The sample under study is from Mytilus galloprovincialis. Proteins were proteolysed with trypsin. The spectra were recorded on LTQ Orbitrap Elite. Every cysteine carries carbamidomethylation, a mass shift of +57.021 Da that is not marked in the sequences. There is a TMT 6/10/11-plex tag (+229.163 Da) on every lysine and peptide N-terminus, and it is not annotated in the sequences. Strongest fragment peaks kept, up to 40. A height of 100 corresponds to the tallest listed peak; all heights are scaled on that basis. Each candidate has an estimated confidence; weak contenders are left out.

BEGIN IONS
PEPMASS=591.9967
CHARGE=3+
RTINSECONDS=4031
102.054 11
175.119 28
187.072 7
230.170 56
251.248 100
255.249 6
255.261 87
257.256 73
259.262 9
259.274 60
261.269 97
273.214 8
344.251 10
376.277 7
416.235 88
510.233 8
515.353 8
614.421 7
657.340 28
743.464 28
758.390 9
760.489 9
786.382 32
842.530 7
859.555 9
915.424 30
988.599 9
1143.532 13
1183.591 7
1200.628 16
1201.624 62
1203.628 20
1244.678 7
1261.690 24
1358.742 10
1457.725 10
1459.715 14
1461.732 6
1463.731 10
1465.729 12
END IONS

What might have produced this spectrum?
1) ADPSGEEVEVKR [99%]

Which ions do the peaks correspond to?
Imm-E (102.054), y1 (175.119), whole tag (230.170), a1 (273.214), b2 (416.235), y2-NH3 (515.353), y3-NH3 (614.421), b5 (657.340), y4-NH3 (743.464), a6 (758.390), y4 (760.489), b6 (786.382), y5-NH3 (842.530), y5 (859.555), b7 (915.424), y6 (988.599), b9 (1143.532), y9-NH3 (1244.678), y9 (1261.690), y10 (1358.742)

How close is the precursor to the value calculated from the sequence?
Calculated m/z: 591.9964; error: +0.5 ppm.